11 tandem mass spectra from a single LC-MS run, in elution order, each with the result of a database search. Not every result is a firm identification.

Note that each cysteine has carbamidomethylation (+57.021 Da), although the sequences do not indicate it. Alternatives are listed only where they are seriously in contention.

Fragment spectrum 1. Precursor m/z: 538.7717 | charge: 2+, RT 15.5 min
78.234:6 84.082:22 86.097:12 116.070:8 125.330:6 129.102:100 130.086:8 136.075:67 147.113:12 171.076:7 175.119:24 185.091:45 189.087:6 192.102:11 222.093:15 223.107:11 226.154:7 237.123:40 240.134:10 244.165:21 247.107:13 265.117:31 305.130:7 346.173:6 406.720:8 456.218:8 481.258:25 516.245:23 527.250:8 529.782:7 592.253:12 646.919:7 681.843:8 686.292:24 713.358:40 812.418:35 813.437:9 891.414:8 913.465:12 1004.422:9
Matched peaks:
immonium K-NH3	84.082
y1-H2O+	129.102
y1-NH3+	130.086
immonium Y	136.075
y1+	147.113
a2+	237.123
b2-H2O+	247.107
b2+	265.117
b3-H2O+	346.173
y8++	406.720
y4+	456.218
y5+	527.250
y7+	713.358
y8+	812.418
y9+	913.465
Matches:
1. YTVSVAHGDK, probability 0.95

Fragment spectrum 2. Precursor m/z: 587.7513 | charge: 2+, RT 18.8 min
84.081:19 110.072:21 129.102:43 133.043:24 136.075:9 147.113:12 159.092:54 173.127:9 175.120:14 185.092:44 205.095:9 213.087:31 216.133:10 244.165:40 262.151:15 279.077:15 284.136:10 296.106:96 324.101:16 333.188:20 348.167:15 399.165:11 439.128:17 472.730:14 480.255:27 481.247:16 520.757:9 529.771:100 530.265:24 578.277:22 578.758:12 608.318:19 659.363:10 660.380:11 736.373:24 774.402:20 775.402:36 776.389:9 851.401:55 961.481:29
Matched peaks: none
Matches: none found

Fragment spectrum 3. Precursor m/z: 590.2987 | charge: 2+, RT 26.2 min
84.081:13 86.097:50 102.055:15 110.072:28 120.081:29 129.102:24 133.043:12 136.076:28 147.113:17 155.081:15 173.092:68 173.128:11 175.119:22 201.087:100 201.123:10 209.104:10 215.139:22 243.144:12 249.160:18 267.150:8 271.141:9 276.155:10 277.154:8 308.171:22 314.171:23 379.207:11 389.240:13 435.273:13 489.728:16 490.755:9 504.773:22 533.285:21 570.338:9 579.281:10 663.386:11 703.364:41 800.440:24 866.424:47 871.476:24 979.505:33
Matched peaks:
immonium K-NH3	84.081
immonium L/I	86.097
immonium E	102.055
y1-H2O+	129.102
immonium Y	136.076
y1+	147.113
a2+	173.092
b2+	201.087
int LY-CO	249.160
y2+	276.155
int LY	277.154
b3+	314.171
y3+	389.240
y6+	703.364
y7+	866.424
y8+	979.505
Matches:
1. AELYNAEIEK, probability 0.95

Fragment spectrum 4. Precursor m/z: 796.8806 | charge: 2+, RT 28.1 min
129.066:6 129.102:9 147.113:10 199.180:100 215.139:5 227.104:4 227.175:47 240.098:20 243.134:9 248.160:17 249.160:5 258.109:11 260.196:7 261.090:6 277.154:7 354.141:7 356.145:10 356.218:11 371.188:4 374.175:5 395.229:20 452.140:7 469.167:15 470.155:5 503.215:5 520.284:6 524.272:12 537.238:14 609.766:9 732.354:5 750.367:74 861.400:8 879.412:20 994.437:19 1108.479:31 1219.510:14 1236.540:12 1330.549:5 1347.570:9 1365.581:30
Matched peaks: none
Matches: no peptide assigned

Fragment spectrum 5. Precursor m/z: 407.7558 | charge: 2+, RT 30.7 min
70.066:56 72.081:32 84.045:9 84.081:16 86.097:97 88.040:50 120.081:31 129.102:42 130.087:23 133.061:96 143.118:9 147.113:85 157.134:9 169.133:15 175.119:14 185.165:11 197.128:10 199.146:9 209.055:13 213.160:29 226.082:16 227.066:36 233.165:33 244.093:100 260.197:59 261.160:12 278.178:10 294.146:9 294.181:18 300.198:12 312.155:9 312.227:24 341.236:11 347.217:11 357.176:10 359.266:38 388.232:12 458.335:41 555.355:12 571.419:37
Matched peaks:
immonium V	72.081
immonium Q-NH3	84.045
immonium K-NH3	84.081
immonium L/I	86.097
a1+	88.040
y1-H2O+	129.102
y1-NH3+	130.087
y1+	147.113
int IV-CO	185.165
int VV	199.146
int IV	213.160
b2-H2O+	226.082
b2-NH3+	227.066
b2+	244.093
y2+	260.197
int IVV	312.227
b3+	357.176
y3+	359.266
y4+	458.335
y5+	571.419
Matches:
1. DQIVVLK, probability 0.90

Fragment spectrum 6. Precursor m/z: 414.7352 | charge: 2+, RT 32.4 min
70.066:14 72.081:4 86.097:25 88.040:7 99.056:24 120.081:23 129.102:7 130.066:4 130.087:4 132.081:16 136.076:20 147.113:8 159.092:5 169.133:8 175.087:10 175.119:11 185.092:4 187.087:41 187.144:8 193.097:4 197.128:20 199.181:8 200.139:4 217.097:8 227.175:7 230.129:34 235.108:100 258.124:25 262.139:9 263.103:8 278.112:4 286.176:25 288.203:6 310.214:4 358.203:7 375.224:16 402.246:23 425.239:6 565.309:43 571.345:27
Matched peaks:
immonium P	70.066
immonium V	72.081
immonium L/I	86.097
immonium D	88.040
y1-H2O+	129.102
y1-NH3+	130.087
y1+	147.113
immonium W	159.092
a2+	230.129
b2+	258.124
y2+	262.139
y5++	286.176
int PVI	310.214
y3+	375.224
int PVID	425.239
y5+	571.345
Matches:
1. AWPVIDK, probability 0.60

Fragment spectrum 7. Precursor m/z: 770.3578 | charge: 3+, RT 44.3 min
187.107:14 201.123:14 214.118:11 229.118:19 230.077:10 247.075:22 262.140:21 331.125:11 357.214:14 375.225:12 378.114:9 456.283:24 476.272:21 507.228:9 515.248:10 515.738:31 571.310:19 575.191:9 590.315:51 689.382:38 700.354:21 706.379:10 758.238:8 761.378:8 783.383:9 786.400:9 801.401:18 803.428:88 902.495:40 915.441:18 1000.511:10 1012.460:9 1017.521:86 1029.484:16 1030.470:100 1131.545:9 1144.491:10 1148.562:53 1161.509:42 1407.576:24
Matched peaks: none
Matches: unassigned

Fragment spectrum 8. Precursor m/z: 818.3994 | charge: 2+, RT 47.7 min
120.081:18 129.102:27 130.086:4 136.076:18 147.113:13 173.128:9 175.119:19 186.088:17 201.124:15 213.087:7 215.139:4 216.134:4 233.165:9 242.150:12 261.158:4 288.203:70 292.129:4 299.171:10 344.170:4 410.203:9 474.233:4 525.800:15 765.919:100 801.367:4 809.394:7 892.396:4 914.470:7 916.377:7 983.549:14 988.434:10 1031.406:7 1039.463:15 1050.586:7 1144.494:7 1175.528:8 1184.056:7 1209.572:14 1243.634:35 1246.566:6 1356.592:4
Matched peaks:
immonium F	120.081
y1-H2O+	129.102
y1-NH3+	130.086
y1+	147.113
b2+	186.088
y2-H2O+	216.134
b3+	299.171
b4-NH3+	410.203
precursor-H2O++	809.394
y8+	892.396
y9+	1039.463
y11+	1209.572
Matches:
1. ANLQGLFDNNSDLSK, probability 0.90

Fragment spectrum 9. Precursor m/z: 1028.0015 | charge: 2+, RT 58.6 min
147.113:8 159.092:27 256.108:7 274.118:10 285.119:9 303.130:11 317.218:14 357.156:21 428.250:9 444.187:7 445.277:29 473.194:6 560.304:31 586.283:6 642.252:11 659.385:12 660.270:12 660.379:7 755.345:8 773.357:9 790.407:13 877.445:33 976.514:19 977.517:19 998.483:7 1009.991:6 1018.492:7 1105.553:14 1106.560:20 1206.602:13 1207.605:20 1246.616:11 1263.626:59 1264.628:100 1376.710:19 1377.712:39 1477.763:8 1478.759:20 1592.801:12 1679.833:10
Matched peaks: none
Matches: unidentified
A peptide near this m/z would explain some peaks: WSTSNTLGTEVSMVDQGLK [z=2] - y1+ 147.113, b2+ 274.118, y3+ 317.218, y4+ 445.277, y5+ 560.304, y7+ 790.407, y8+ 877.445, y9+ 976.514, y10+ 1105.553, y11+ 1206.602, y12+ 1263.626, y13+ 1376.710, y14+ 1477.763

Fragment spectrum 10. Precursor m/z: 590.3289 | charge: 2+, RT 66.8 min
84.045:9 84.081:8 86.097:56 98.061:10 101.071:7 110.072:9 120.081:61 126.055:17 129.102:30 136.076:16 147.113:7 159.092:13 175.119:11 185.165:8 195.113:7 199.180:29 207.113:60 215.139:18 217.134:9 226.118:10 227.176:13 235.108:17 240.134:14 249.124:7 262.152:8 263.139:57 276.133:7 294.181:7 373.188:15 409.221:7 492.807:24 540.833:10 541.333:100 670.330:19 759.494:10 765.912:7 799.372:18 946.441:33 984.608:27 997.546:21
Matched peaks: none
Matches: unknown

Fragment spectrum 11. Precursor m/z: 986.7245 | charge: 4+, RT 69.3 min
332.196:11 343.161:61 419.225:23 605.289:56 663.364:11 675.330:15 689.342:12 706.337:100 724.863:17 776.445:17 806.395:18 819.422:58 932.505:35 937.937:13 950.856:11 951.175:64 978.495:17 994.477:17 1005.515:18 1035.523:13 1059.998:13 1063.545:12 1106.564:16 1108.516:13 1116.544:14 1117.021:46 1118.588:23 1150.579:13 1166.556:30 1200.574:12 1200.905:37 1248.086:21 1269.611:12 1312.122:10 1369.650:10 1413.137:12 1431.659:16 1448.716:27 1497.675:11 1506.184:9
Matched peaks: none
Matches: no reliable match

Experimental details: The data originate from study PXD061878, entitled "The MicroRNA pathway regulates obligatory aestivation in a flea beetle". Organism: Psylliodes chrysocephalus. The peptides come from proteins digested with trypsin. Data were collected with HCD fragmentation on Q Exactive.